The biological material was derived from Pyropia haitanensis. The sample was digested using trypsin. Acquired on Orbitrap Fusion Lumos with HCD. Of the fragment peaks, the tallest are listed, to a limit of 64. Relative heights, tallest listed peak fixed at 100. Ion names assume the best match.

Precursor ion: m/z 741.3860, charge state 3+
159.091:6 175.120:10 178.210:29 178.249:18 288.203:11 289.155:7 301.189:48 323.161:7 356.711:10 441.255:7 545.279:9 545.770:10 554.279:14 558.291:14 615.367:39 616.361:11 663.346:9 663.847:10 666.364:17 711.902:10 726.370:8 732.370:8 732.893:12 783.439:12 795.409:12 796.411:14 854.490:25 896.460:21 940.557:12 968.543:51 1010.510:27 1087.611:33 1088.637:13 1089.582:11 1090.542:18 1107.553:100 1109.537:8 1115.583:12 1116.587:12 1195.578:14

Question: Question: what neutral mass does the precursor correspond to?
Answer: 2221.136 Da [(m/z − 1.00728) × 3].

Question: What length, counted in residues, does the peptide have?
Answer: Number of residues: 19.

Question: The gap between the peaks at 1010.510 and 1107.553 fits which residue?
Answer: The observed gap, 97.043, agrees with the residue mass of proline (P), 97.053.

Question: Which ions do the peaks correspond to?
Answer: 175.120 [y1+], 356.711 [b6++], 545.279 [y9-H2O++], 545.770 [y9-NH3++], 554.279 [y9++], 615.367 [b5+], 663.847 [b12++], 666.364 [y5+], 783.439 [b7+], 795.409 [y6+], 854.490 [b8+], 896.460 [y7+], 968.543 [b9+], 1010.510 [y8+], 1087.611 [a10+], 1090.542 [y9-NH3+], 1107.553 [y9+], 1115.583 [b10+], 1116.587 [b10+ M+1]

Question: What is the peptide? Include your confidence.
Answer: RFPTLPAANFPNTETLYNR
P(correct): 99%